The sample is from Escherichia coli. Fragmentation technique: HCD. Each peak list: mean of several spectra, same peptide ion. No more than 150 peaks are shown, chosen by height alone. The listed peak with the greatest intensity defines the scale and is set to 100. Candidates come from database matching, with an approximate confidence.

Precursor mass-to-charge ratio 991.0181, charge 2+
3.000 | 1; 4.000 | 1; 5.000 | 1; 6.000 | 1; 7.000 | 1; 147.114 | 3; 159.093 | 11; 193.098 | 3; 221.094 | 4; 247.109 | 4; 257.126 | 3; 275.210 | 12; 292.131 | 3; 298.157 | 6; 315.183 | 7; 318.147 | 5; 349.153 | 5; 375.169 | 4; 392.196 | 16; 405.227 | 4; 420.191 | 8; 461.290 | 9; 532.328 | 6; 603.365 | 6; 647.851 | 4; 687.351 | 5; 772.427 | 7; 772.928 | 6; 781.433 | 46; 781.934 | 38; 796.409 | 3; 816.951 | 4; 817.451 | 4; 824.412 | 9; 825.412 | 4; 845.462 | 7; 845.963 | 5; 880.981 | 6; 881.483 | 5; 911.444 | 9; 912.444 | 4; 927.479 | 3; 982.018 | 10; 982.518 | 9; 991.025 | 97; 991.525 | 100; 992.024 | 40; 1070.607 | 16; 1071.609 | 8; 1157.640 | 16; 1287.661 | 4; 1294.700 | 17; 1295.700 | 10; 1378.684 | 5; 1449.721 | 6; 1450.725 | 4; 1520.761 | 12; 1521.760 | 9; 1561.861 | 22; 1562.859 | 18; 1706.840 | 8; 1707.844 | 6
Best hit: GYAGAPGIHSPEQIAAWKK
Posterior probability: 0.99
Other possibilities: n/a
Elemental formula: C91H137N25O25; Monoisotopic mass: 1980.0217 Da; Intensity explained: 96%; Bonds covered: 12 of 18
Interpreted peaks: 147.114: y1; 159.093: immonium W; 193.098: a2; 221.094: b2; 275.210: y2; 292.131: b3; 315.183: int. WK; 349.153: b4; 392.196: a5; 405.227: int. PGIH; 420.191: b5; 461.290: y3; 532.328: y4; 603.365: y5; 647.851: y11(2+); 687.351: b8; 772.427: y14-18(2+); 772.928: y14-18(2+) 13C; 781.433: y14(2+); 781.934: y14(2+) 13C; 796.409: a9; 816.951: y15(2+); 817.451: y15(2+) 13C; 824.412: b9; 825.412: b9 13C; 845.462: y16(2+); 845.963: y16(2+) 13C; 880.981: y17(2+); 881.483: y17(2+) 13C; 911.444: b10; 912.444: b10 13C; 982.018: p-18(2+); 982.518: p-18(2+) 13C; 991.025: p(2+); 991.525: p(2+) 13C; 992.024: p(2+) 13C2; 1070.607: y9; 1071.609: y9 13C; 1157.640: y10; 1294.700: y11; 1295.700: y11 13C; 1378.684: b14; 1449.721: b15; 1450.725: b15 13C; 1520.761: b16; 1521.760: b16 13C; 1561.861: y14; 1562.859: y14 13C; 1706.840: b17; 1707.844: b17 13C